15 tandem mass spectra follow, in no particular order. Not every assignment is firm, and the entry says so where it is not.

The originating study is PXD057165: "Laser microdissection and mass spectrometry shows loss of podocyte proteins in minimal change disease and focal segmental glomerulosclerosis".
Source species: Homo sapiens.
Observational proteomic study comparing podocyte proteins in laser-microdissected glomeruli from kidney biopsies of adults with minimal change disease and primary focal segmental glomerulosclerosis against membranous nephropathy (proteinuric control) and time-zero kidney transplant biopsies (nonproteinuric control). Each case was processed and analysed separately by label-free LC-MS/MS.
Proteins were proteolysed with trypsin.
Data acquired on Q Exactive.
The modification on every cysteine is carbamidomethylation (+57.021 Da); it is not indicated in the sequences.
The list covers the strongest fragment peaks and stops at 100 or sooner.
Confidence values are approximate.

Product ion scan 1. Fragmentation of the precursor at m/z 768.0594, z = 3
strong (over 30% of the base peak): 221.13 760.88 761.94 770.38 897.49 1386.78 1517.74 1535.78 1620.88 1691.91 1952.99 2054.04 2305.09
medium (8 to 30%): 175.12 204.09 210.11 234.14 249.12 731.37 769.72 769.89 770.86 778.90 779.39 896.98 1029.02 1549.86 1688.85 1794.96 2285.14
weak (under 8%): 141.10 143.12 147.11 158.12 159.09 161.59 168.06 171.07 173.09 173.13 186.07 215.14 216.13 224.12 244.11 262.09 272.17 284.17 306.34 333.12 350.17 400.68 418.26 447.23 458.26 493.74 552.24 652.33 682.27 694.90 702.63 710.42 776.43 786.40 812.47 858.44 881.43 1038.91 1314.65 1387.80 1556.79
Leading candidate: TFTCTAAYPESK[Methyl]TPLTATLSK [0.30]; else TFTCTAAYPE[Methyl]SKTPLTATLSK [0.05]
Same sequence; the site is what is uncertain.
Ion assignments (best match):
ion	m/z
y1	147.11
y2-H2O	216.13
a2	221.13
y2	234.14
b2	249.12
internal-CTA	333.12
b3	350.17
y17²⁺	896.98
y13	1386.78
y14	1549.86
y15	1620.88
y16	1691.91
y18	1952.99
y19	2054.04

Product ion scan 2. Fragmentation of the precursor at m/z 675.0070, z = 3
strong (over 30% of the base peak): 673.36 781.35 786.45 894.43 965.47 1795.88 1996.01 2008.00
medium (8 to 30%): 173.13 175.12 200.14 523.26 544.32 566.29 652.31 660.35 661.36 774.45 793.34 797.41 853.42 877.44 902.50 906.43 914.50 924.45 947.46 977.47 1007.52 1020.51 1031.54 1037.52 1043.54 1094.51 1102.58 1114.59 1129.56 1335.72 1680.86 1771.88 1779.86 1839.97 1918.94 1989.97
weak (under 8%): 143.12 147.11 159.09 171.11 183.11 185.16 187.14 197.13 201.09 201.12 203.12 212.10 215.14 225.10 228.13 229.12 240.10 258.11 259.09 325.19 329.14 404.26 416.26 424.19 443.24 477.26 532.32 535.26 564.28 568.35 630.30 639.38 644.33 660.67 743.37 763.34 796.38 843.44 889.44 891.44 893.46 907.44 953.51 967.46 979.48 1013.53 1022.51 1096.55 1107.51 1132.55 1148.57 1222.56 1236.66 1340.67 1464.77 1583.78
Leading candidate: NIDSEEVGK[Methyl]IASNSATAFR [0.50]; else NIDSEE[Methyl]VGKIASNSATAFR [0.25]; else NIDSE[Methyl]EVGKIASNSATAFR [0.10]
Same sequence; the site is what is uncertain.
Source protein: Collagen alpha-3(VI) chain (COL6A3, P12111)
Residues: 1780-1798
Ion assignments (best match):
ion	m/z
y1	175.12
a2	200.14
b2	228.13
y15²⁺	797.41
y8	853.42
y17-H2O²⁺	889.44
y9-H2O	906.43
y9-NH3	907.44
y9	924.45
y10-NH3	1020.51
y10	1037.52
y12	1236.66
y13	1335.72
y14	1464.77
y16	1680.86
y17	1795.88

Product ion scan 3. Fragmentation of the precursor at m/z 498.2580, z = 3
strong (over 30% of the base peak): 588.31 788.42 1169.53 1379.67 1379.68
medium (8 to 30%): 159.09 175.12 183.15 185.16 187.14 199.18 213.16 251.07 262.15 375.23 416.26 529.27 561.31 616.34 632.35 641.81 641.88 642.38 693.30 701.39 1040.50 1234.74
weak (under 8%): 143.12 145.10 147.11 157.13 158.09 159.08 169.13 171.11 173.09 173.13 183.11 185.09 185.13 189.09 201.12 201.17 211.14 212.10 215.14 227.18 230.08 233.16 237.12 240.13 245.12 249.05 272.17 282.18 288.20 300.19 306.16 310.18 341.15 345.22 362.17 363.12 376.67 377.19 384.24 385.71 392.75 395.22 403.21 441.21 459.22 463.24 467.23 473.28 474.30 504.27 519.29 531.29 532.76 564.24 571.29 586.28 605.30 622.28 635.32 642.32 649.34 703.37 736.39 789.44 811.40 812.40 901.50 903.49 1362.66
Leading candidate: IPIEDGSGEVVLSR plus a sodium ion in place of a proton (+21.982 Da), site not determined [0.90]
Source protein: Complement C3 (C3, P01024)
Residues: 291-304
Ion assignments:
ion	m/z
y1-NH3	158.09
y1	175.12
a2	183.15
b2	211.14
y2-NH3	245.12
y2	262.15
internal-VLS-H2O	282.18
internal-VLS	300.19
y3	375.23
y4	474.30
y12²⁺	641.81
y9	903.49
y10	1040.50
y11	1169.53
y13-NH3	1362.66
y13	1379.68

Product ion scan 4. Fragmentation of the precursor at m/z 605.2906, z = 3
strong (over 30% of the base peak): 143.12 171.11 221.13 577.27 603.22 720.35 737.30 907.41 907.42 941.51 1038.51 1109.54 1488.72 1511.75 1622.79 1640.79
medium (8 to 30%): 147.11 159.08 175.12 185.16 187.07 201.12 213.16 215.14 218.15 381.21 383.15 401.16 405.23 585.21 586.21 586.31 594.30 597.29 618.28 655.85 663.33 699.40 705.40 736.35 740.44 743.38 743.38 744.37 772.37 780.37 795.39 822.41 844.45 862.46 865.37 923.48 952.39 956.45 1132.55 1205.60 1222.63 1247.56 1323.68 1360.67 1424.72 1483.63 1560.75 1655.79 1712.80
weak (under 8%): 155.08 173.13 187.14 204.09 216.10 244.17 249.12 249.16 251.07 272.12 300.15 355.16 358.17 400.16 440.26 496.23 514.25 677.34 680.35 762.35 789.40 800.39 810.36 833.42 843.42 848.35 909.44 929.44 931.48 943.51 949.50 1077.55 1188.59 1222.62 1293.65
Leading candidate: not identified

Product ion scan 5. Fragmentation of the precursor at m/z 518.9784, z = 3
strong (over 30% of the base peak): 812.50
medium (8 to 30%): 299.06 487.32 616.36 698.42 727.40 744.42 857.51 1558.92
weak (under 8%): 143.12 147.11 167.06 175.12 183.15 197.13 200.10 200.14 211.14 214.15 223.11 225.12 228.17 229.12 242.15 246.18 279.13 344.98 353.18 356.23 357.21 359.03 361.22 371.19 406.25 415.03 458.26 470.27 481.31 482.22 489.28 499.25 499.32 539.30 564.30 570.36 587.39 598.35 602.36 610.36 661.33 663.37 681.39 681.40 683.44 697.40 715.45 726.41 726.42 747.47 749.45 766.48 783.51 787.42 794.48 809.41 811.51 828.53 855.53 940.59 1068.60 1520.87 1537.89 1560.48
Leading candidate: K[Methyl]KVEAQLQELQVK [0.75]; else KK[Methyl]VEAQLQELQVK [0.10]
Same sequence; the site is what is uncertain.
Source protein: Myosin-9 (MYH9, P35579)
Residues: 1248-1260
Ion assignments (best match):
ion	m/z
y1	147.11
y2-H2O	228.17
y2	246.18
internal-LQE-H2O	353.18
y3-H2O	356.23
y3-NH3	357.21
internal-LQE	371.19
b7²⁺	406.25
b4-H2O	481.31
y4	487.32
internal-QLQE	499.25
b4	499.32
b5	570.36
y5-H2O	598.35
y5	616.36
b6-NH3	681.40
b6	698.42
y6-H2O	726.42
y6-NH3	727.40
y6	744.42
a7	783.51
b7-NH3	794.48
b7	811.51
y7	857.51
b9	1068.60

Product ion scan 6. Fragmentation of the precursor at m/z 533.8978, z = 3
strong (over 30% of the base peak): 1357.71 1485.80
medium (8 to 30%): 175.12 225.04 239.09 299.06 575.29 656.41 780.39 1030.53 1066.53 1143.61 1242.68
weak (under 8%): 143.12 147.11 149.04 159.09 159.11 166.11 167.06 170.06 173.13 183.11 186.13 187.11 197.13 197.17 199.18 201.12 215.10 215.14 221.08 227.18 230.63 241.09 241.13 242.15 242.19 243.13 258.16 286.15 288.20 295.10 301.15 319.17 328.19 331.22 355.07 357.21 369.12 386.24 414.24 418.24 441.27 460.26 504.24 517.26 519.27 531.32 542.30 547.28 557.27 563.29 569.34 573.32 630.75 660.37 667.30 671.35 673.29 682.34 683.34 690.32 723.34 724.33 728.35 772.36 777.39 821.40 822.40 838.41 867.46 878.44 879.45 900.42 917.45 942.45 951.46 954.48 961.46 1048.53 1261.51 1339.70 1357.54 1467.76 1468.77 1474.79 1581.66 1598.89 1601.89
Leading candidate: ELPPDQAEYCIAR plus a calcium ion in place of two protons (+37.947 Da), site not determined [0.25]
Ion assignments:
ion	m/z
y1	175.12
a2	215.14
b2	243.13
y4	519.27
y10²⁺	630.75
y5	682.34
y11	1357.54

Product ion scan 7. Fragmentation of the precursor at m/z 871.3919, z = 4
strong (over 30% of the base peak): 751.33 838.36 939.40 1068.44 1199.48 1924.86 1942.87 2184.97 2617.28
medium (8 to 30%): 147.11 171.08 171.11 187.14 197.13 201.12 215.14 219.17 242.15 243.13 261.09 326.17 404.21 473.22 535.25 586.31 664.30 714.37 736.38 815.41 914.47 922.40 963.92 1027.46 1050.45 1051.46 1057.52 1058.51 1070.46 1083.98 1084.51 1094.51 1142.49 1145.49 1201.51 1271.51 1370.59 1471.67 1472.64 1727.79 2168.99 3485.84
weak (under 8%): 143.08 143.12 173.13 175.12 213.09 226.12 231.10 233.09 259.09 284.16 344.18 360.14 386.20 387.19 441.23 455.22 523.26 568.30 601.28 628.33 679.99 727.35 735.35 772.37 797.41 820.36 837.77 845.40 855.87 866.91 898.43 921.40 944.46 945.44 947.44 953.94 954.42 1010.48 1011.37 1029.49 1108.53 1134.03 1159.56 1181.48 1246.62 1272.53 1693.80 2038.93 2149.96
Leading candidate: LTEELQTVEN[Deamidated]GYHDNPTLEVMETSSEMQEK [0.70]; else LTEELQTVENGYHDN[Deamidated]PTLEVMETSSEMQEK [0.15]
Same sequence; the site is what is uncertain.
Source protein: Podocalyxin (PODXL, O00592)
Residues: 496-525
Ion assignments (best match):
ion	m/z
y1	147.11
internal-TV-CO	173.13
a2	187.14
b2-H2O	197.13
internal-TV	201.12
internal-TE-H2O	213.09
b2	215.14
internal-TE	231.10
internal-ME-CO	233.09
internal-LQ	242.15
internal-EL	243.13
internal-EE	259.09
internal-ME	261.09
b3-H2O	326.17
b3	344.18
internal-TEE	360.14
y3-H2O	386.20
y3-NH3	387.19
y3	404.21
internal-PTLE	441.23
b4-H2O	455.22
b4	473.22
y4	535.25
b5-H2O	568.30
b5	586.31
y5	664.30
b6	714.37
y6	751.33
b7-H2O	797.41
b7	815.41
y7-H2O	820.36
y7	838.36
b8	914.47
b16²⁺	921.40
y8	939.40
y9-H2O	1050.45
y9	1068.44
b19-H2O²⁺	1083.98
b20-NH3²⁺	1134.03
y10-H2O	1181.48
y10	1199.48
b17-H2O	1924.86
b17	1942.87
b18-NH3	2038.93
b19	2184.97

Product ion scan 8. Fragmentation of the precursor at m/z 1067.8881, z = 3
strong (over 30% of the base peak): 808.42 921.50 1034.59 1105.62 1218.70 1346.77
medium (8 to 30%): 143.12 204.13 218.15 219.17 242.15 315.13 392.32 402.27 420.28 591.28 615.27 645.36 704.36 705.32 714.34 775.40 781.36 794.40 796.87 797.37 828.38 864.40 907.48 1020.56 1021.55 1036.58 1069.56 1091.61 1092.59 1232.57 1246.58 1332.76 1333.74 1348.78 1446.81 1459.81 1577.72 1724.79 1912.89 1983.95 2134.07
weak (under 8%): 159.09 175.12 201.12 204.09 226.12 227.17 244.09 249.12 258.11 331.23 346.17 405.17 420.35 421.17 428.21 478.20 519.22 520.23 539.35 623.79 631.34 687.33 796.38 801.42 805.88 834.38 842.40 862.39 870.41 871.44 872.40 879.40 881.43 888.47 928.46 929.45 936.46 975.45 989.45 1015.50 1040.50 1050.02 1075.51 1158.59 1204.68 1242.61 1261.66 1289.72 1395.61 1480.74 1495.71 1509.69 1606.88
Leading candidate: NKDQEVNFQEYVTFLGALALIYNEALK[Methyl]G [0.85]
Elemental formula: C147H225N35O45
Monoisotopic mass: 3200.6394 Da
Share of listed intensity explained: 55%
Source protein: Protein S100-A6 (S100A6, P06703)
Residues: 63-90
Ion assignments:
ion	m/z
y2-NH3	201.12
y2	218.15
b2-NH3	226.12
internal-LI	227.17
internal-LGA	242.15
internal-DQ	244.09
internal-TF	249.12
internal-QE	258.11
internal-NEA	315.13
y3	331.23
y4	402.27
internal-FQE	405.17
internal-QEY	421.17
internal-NEAL	428.21
internal-YNEA	478.20
internal-NFQE	519.22
b5	615.27
y6	645.36
b6	714.34
y7	808.42
b7	828.38
y8	921.50
b8	975.45
y9	1034.59
b18-NH3²⁺	1040.50
b19-H2O²⁺	1075.51
y10	1105.62
y11	1218.70
b10	1232.57
y13	1346.77
b11	1395.61
b13-H2O	1577.72
b14-H2O	1724.79
b16	1912.89
b17	1983.95

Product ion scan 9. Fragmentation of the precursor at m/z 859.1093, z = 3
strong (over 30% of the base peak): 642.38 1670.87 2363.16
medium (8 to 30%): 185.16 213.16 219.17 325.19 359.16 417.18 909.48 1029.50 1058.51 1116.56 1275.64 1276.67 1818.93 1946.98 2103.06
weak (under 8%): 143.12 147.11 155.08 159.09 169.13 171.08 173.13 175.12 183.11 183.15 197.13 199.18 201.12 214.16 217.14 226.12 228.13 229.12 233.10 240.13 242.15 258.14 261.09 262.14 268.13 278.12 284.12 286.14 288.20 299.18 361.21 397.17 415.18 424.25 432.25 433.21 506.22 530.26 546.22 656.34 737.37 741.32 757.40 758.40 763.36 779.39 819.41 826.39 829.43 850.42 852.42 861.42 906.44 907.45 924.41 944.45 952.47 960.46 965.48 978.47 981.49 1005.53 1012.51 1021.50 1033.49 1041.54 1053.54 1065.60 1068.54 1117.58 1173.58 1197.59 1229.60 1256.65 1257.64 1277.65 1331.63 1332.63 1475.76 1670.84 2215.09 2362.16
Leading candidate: VLMEK[Formyl]EFPGFLENQKDPLAVDK [0.90]
Elemental formula: C117H183N27O36S
Monoisotopic mass: 2574.3040 Da
Share of listed intensity explained: 56%
Source protein: Protein S100-A10 (S100A10, P60903)
Residues: 33-54
Ion assignments:
ion	m/z
y1	147.11
internal-PG	155.08
a2	185.16
b2	213.16
internal-ME-CO	233.10
internal-EK[Formyl]-CO	258.14
internal-ME	261.09
y2	262.14
internal-EK[Formyl]-H2O	268.13
internal-EK[Formyl]	286.14
y3	361.21
internal-EK[Formyl]E-H2O	397.17
internal-EK[Formyl]E	415.18
internal-MEK[Formyl]	417.18
y4	432.25
internal-K[Formyl]EF	433.21
b9²⁺	530.26
internal-MEK[Formyl]E	546.22
y6	642.38
y7	757.40
y16²⁺	909.48
y17-NH3²⁺	965.48
y19²⁺	1116.56
y20-NH3²⁺	1173.58
y21-H2O²⁺	1229.60
y11	1256.65
y15	1670.87
b15	1818.93
y17	1946.98
y18	2103.06
b19	2215.09
y20	2363.16

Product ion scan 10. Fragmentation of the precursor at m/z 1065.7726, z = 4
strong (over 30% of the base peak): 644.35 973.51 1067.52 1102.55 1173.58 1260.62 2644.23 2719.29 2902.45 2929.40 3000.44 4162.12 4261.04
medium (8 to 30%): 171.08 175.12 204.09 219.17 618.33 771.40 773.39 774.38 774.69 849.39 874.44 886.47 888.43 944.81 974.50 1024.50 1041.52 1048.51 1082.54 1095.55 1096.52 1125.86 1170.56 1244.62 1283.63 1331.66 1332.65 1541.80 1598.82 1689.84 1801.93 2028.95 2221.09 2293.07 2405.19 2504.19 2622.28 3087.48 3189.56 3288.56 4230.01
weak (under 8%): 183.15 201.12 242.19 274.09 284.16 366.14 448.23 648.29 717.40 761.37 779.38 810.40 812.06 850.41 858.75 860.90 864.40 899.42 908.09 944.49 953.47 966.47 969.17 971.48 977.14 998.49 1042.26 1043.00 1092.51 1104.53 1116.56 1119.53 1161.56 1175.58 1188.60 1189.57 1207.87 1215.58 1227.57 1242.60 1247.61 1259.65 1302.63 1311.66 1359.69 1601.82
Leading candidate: KLS[Phospho]YEIPTEEGGDRYPLPGHLASAGPLASAESLEPVSWR [0.45]; else KLSYEIPTEEGGDRY[Phospho]PLPGHLASAGPLASAESLEPVSWR [0.35]; else KLSY[Phospho]EIPTEEGGDRYPLPGHLASAGPLASAESLEPVSWR [0.15]
Same sequence; the site is what is uncertain.
Source protein: Tensin-2 (TNS2, Q63HR2)
Residues: 843-881
Ion assignments (best match):
ion	m/z
y1	175.12
internal-SL	201.12
b2	242.19
internal-PVS	284.16
y3	448.23
y5	644.35
y14²⁺	771.40
y6	773.39
b14-H3PO4²⁺	779.38
b23³⁺	864.40
y7	886.47
y8	973.51
b27³⁺	977.14
b31³⁺	1096.52
y9	1102.55
y22²⁺	1116.56
y10	1173.58
y11-H2O	1242.60
y11	1260.62
y12	1331.66
b26-H3PO4²⁺	1359.69
y14	1541.80
y15	1598.82
b17	2028.95
b22	2504.19
b24-H2O	2644.23
b25	2719.29
b28-H3PO4	2902.45
b27	2929.40
b28	3000.44
b29	3087.48
b31-H3PO4	3189.56

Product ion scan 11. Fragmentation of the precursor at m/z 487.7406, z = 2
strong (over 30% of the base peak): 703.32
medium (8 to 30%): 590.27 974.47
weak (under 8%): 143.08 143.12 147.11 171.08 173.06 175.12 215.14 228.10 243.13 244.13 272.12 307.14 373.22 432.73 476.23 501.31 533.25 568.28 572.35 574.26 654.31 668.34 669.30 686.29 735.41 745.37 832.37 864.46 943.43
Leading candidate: K[Methyl]YFTNCK [0.40]
Ion assignments:
ion	m/z
y1	147.11
y2	307.14
b5	668.34
y5	669.30
y6	832.37
prec	974.47

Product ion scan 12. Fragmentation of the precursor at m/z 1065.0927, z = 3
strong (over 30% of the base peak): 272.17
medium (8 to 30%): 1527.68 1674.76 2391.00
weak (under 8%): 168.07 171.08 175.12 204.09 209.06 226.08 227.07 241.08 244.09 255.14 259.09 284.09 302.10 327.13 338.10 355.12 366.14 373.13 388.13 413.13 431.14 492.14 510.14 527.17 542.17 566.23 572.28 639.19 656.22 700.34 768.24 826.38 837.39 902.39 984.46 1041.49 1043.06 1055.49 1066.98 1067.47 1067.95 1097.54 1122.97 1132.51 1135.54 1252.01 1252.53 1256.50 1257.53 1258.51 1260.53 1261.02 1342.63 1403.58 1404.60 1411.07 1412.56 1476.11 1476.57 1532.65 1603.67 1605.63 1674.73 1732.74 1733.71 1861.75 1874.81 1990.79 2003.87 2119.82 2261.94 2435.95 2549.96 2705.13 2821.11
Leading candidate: ENEN[Deamidated]GEEEEEEAEFGEEDLFHQQGDPR [0.95]
Elemental formula: C131H185N35O59
Monoisotopic mass: 3192.2552 Da
Share of listed intensity explained: 67%
Source protein: Lamin-B2 (LMNB2, Q03252)
Residues: 585-611
Ion assignments:
ion	m/z
y1	175.12
b2-H2O	226.08
b2-NH3	227.07
internal-EE-H2O	241.08
b2	244.09
y2-NH3	255.14
internal-EE	259.09
y2	272.17
internal-EN[Deamidated]G-H2O	284.09
internal-EN[Deamidated]G	302.10
b3-H2O	355.12
b3	373.13
internal-EEE	388.13
internal-EN[Deamidated]GE	431.14
b5-H2O	527.17
y5	572.28
b6-H2O	656.22
y6	700.34
y7	837.39
y15²⁺	902.39
y8	984.46
y9	1097.54
y19-NH3²⁺	1122.97
y21-NH3²⁺	1252.01
y21²⁺	1260.53
y24²⁺	1411.07
y13	1527.68
y14	1674.76
y16	1874.81
y17	2003.87
y19	2261.94
y20	2391.00
y24	2821.11

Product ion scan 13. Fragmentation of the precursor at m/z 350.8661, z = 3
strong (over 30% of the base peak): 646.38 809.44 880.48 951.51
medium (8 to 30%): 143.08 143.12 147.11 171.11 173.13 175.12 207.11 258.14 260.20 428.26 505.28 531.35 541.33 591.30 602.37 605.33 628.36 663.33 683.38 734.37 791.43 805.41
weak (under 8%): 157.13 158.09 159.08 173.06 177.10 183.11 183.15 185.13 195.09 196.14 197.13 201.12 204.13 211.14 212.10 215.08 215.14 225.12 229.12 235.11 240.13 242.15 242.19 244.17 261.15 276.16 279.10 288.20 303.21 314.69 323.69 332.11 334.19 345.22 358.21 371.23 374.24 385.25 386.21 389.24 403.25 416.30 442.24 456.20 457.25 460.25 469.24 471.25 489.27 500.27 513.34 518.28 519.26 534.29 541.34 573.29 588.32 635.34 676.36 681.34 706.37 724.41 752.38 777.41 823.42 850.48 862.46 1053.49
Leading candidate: VAAYDK[Methyl]LEK [0.90]
Elemental formula: C48H79N11O15
Monoisotopic mass: 1049.5757 Da
Share of listed intensity explained: 58%
Source protein: Myosin-9 (MYH9, P35579)
Residues: 1405-1413
Ion assignments:
ion	m/z
internal-AA	143.08
a2	143.12
y1	147.11
b2	171.11
internal-AY-CO	207.11
internal-AY	235.11
b3	242.15
y2-H2O	258.14
y2	276.16
internal-YD	279.10
y5-H2O²⁺	314.69
y5²⁺	323.69
y3-H2O	371.23
internal-K[Methyl]LE	385.25
y3	389.24
internal-DK[Methyl]LE	500.27
y4	531.35
internal-YDK[Methyl]L	534.29
y5-H2O	628.36
y5	646.38
y6-H2O	791.43
y6	809.44
y7-H2O	862.46
y7	880.48
y8	951.51

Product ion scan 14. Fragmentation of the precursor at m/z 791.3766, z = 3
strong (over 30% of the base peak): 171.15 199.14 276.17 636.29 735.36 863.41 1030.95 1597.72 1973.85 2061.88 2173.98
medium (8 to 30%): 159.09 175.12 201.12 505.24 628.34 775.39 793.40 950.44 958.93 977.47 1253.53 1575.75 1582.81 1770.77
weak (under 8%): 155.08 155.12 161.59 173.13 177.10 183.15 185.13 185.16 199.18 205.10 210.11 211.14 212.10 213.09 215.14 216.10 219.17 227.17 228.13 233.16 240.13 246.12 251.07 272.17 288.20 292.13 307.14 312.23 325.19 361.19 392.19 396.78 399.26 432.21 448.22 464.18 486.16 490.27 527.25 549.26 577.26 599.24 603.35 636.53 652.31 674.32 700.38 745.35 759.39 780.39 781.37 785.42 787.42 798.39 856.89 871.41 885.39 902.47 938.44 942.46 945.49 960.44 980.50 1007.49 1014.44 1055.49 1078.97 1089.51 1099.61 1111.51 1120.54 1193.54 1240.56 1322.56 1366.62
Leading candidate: VVISGFGDPLICDNQVSTGDTR with a sodium ion in place of a proton (+21.982 Da) (unlocalised) [0.90]
Source protein: Agrin (AGRN, O00468)
Residues: 92-113
Ion assignments:
ion	m/z
a2	171.15
internal-IS-CO	173.13
y1	175.12
internal-GF-CO	177.10
internal-PL-CO	183.15
b2	199.14
internal-LI-CO	199.18
internal-IS	201.12
internal-GF	205.10
internal-PL	211.14
internal-DP	213.09
y4-NH3²⁺	216.10
internal-LI	227.17
internal-QV	228.13
y2	276.17
internal-SGF	292.13
b3	312.23
b4	399.26
y4	448.22
y5	549.26
b6	603.35
y6	636.29
y7	735.36
b8	775.39
y15²⁺	856.89
y8	863.41
y16²⁺	885.39
y17²⁺	958.93
y9-NH3	960.44
y9	977.47
y19²⁺	1030.95
y20-NH3²⁺	1078.97
y14	1597.72
y18	1973.85
y20	2173.98

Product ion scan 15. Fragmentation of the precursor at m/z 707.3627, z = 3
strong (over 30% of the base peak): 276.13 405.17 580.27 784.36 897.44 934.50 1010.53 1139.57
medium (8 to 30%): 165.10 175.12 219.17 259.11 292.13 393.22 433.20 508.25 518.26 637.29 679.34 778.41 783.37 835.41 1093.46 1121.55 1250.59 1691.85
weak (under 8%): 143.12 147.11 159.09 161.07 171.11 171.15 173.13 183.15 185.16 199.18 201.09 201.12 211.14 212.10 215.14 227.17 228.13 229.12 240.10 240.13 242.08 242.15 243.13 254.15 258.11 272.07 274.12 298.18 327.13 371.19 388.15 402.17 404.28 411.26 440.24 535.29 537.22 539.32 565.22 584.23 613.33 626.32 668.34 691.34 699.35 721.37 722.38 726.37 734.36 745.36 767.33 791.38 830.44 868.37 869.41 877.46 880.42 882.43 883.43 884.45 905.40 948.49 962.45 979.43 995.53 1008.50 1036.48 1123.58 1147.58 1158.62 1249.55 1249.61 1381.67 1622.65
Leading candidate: EAVEKEFEPLLNWMK[Methyl]DK [0.30]; else EAVEKEFEPLLNWMKD[Methyl]K [0.05]
Same sequence; the site is what is uncertain.
Ion assignments (best match):
ion	m/z
y1	147.11
immonium W	159.09
b2	201.09
y4-NH3	518.26
y4	535.29
y5	721.37
y6	835.41
y7	948.49
b8	962.45
y9	1158.62